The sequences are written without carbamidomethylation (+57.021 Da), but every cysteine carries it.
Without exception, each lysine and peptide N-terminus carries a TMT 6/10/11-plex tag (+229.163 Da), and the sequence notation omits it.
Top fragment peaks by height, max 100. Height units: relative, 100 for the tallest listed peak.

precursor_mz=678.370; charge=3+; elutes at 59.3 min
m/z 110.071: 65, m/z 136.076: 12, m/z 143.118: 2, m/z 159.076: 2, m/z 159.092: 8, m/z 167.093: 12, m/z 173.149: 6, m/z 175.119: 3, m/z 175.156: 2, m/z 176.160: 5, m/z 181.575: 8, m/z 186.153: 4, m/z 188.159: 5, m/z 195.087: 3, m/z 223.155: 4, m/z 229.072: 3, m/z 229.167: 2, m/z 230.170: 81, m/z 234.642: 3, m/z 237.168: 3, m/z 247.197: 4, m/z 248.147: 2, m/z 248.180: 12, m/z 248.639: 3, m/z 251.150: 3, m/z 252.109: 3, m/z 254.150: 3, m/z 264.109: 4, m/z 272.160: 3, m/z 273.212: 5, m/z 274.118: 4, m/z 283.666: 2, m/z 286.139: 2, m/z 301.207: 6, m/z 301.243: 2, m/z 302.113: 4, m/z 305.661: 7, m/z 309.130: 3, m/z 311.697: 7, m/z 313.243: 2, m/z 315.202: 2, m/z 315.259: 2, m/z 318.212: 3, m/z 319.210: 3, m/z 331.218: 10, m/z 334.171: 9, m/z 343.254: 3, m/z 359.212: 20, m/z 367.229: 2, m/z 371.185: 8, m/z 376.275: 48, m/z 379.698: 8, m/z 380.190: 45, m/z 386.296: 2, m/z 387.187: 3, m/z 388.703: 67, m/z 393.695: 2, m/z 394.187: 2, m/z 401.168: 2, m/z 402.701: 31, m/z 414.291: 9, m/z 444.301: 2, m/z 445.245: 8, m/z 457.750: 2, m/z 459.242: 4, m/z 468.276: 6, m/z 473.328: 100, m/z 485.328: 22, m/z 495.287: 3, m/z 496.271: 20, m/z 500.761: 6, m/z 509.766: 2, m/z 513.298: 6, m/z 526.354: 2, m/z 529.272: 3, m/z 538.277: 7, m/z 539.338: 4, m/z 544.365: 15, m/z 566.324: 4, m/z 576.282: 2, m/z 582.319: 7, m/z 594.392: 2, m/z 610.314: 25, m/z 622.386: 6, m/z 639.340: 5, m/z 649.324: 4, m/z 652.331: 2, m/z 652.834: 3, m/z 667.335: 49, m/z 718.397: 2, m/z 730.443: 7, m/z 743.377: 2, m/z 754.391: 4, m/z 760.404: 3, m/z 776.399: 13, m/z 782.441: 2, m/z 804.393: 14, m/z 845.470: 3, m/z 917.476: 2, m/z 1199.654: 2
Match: EHNGHITGIDWAPK
Chance of being right: 99%
Other candidates: nothing close
Modifications: only the fixed ones
Monoisotopic mass: 2032.0896 Da
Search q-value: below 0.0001
Precursor neutral mass: 2032.088 Da
Residues whose order the peaks leave open: none
Peak assignments: 110.071 Imm-H | 159.076 int. TG | 159.092 Imm-W | 167.093 int. GH-CO | 195.087 int. GH | 223.155 int. HI-CO | 230.170 tag ion | 237.168 y2++ | 248.639 b2++ | 251.150 int. HI | 252.109 int. HN | 254.150 int. ITG-H2O | 272.160 int. ITG | 274.118 int. DW-CO | 286.139 int. GID | 302.113 int. DW | 305.661 b3++ | 309.130 int. HNG | 331.218 a1+ | 334.171 b4++ | 359.212 b1+ | 376.275 y1+ | 387.187 int. TGID | 393.695 b5-H2O++ | 394.187 b5-NH3++ | 402.701 b5++ | 459.242 b6++ | 468.276 a2+ | 473.328 y2+ | 496.271 b2+ | 500.761 b7-H2O++ | 509.766 b7++ | 526.354 y3-H2O+ | 529.272 b8-H2O++ | 538.277 b8++ | 544.365 y3+ | 582.319 a3+ | 610.314 b3+ | 639.340 a4+ | 649.324 b4-H2O+ | 652.331 b10++ | 652.834 b10++ isotope | 667.335 b4+ | 730.443 y4+ | 776.399 a5+ | 804.393 b5+ | 845.470 y5+ | 917.476 b6+

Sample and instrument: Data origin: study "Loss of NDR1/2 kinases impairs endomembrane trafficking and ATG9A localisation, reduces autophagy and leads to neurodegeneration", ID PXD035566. Source organism: Mus musculus. Conditions of this sample: strain: C57BL/6J background; material: hippocampus; time: postnatal day 20; extract: total proteome (phospho-enrichment flow-through), high-pH reversed-phase fraction; tmt mix: 5 control and 5 Ndr1/2 double knockout hippocampi; fraction: high-pH fraction 4. Digestion: trypsin. Fragmentation by HCD; spectra measured on Orbitrap Eclipse.